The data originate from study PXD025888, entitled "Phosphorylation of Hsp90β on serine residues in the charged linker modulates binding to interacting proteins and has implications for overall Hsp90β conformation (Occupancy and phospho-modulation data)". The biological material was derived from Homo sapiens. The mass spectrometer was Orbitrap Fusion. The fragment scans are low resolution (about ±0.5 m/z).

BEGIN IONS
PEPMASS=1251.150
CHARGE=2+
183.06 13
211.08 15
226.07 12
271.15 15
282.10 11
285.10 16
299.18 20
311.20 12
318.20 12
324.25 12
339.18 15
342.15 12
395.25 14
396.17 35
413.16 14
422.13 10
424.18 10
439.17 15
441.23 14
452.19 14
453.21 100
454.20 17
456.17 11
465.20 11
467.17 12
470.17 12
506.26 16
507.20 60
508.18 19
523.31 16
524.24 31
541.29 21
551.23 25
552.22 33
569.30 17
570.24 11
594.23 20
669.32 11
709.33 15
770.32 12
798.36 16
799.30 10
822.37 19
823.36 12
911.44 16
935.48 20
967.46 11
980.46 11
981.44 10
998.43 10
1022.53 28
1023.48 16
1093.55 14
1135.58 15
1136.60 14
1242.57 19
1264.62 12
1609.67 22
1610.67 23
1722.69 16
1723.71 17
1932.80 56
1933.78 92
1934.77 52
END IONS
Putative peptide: QGLNGVPILSEEELSLLDEFYK(+8.01) - 99%
Modified residues: a heavy SILAC label on K22; Formula: C107[13C]6H177N23[15N]2O38; Calculated mass: 2500.2828 Da; Intensity explained: 53%; Source protein: Caprin-1 (CAPRIN1, Q14444); Position in protein: 170-191; Taxon: Homo sapiens; Measured neutral mass: 2500.285 Da; Residues the ladder does not order: Q1-L3, P7-I8, S10-E12, Y21-K22
Peak assignments:
| m/z | ion |
|---|---|
| 271.15 | a3 |
| 282.10 | b3-17 |
| 299.18 | b3 |
| 318.20 | y2 |
| 395.25 | b4-18 |
| 396.17 | b4-17 |
| 413.16 | b4 |
| 452.19 | b5-18 |
| 453.21 | b5-17 |
| 454.20 | b5-17 M+1 |
| 465.20 | y3 |
| 470.17 | b5 |
| 541.29 | a6 |
| 551.23 | b6-18 |
| 552.22 | b6-17 |
| 569.30 | b6 |
| 594.23 | y4 |
| 709.33 | y5 |
| 822.37 | y6 |
| 823.36 | y6 M+1 |
| 935.48 | y7 |
| 967.46 | y16^2 |
| 1022.53 | y8 |
| 1023.48 | y8 M+1 |
| 1135.58 | y9 |
| 1136.60 | y9 M+1 |
| 1264.62 | y10 |
| 1609.67 | y13 |
| 1610.67 | y13 M+1 |
| 1722.69 | y14 |
| 1723.71 | y14 M+1 |
| 1932.80 | y16 |